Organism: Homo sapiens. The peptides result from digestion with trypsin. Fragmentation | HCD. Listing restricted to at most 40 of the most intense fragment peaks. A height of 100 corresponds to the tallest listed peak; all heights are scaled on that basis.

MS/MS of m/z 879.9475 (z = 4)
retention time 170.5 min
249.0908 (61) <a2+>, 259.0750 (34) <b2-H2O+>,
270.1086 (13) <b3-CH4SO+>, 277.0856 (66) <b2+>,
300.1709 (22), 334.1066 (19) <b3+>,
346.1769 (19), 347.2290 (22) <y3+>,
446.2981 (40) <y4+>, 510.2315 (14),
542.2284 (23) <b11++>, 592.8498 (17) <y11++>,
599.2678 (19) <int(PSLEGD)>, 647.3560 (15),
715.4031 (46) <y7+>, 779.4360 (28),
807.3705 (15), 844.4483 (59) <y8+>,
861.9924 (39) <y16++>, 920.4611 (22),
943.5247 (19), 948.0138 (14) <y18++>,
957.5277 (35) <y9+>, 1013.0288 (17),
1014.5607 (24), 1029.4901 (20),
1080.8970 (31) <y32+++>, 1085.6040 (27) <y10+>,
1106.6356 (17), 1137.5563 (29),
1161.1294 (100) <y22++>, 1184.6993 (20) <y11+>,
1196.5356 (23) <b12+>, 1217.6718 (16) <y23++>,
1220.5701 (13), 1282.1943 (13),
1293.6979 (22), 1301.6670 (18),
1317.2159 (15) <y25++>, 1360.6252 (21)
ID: M(+15.99)EGGGAEVHAQLPSLEGDLRGPDVKLEGPDVSLK
Confidence in the match: 90%
Chemical formula: C150H246N42O53S; Calculated mass: 3515.7566 Da; Explained intensity: 68%; Source protein: Neuroblast differentiation-associated protein AHNAK (AHNAK, Q09666); Position in protein: 5248-5281; Order not shown by the fragments: M1-E2, G4-H9, A10-Q11, P13-E16, G17-D18, L19-D23, G28-D30, S32-K34